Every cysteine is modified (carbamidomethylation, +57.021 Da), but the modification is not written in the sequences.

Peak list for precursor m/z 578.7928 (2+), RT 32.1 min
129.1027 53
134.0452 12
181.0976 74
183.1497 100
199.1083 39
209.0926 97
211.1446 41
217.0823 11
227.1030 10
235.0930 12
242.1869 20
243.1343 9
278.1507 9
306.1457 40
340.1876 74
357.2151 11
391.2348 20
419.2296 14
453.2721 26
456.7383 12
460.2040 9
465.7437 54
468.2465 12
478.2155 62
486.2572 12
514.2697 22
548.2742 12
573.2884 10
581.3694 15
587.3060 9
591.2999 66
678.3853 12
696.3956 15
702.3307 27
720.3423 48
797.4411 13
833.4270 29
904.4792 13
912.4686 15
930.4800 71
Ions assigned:
* 134.0452 = y1 +D
* 235.0930 = y2 +T
* 478.2155 = y4 +KD
* 591.2999 = y5 +L
* 720.3423 = y6 +E
* 833.4270 = y7 +L
* 930.4800 = y8 +P
* 465.7437 = y8^2+
* 514.2697 = y9^2+ +P
* 227.1030 = b2 +EP
* 217.0823 = y2-H2O
* 460.2040 = y4-H2O
* 573.2884 = y5-H2O
* 702.3307 = y6-H2O
* 912.4686 = y8-H2O
* 456.7383 = y8-H2O^2+
* 209.0926 = b2-H2O
* 306.1457 = b3-H2O
* 419.2296 = b4-H2O
* 548.2742 = b5-H2O
* 904.4792 = b8-H2O
* 199.1083 = a2
* 183.1497 = internal PL-CO
* 211.1446 = internal PL
* 242.1869 = internal LK
* 243.1343 = internal LE
* 340.1876 = internal PLE
* 357.2151 = internal LKD
* 453.2721 = internal PLEL
* 486.2572 = internal ELKD
* 581.3694 = internal PLELK
* 696.3956 = internal PLELKD
Best candidate: EPPLELKDTD - high, 99%
Mods: none | Backbone bonds with an ion: 8 of 9 | Protein: Actin-related protein 2/3 complex subunit 2 (ARPC2, O15144) | Location: 204-213 | Protein's organism: Homo sapiens

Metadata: Sample from Homo sapiens. Fragmentation was done with HCD.